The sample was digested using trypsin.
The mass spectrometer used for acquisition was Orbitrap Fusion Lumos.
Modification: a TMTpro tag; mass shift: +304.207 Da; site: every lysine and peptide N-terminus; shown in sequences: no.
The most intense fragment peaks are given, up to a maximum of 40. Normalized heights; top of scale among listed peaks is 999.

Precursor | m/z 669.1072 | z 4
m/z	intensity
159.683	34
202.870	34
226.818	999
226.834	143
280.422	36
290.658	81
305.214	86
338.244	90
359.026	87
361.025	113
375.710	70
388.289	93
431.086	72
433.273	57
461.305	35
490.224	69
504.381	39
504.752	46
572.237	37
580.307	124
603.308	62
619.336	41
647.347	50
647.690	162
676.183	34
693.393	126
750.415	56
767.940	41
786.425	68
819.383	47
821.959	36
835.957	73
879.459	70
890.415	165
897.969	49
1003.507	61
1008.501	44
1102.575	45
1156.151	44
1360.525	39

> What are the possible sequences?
{"QM[Oxidation]LGEEMKVIASELGEER": "confident"}

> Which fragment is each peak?
305.21 -> whole tag; 433.27 -> b1; 490.22 -> y4; 580.31 -> b2; 603.31 -> y5; 693.39 -> b3; 750.42 -> b4; 767.94 -> y11^2; 786.43 -> b8^2; 819.38 -> y7; 835.96 -> b9^2; 879.46 -> b5; 890.42 -> y8; 1003.51 -> y9; 1008.50 -> b6; 1102.58 -> y10

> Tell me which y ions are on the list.
y4, y5, y7, y8, y9, y10 and y11.

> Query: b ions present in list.
b1, b2, b3, b4, b5, b6, b8 and b9.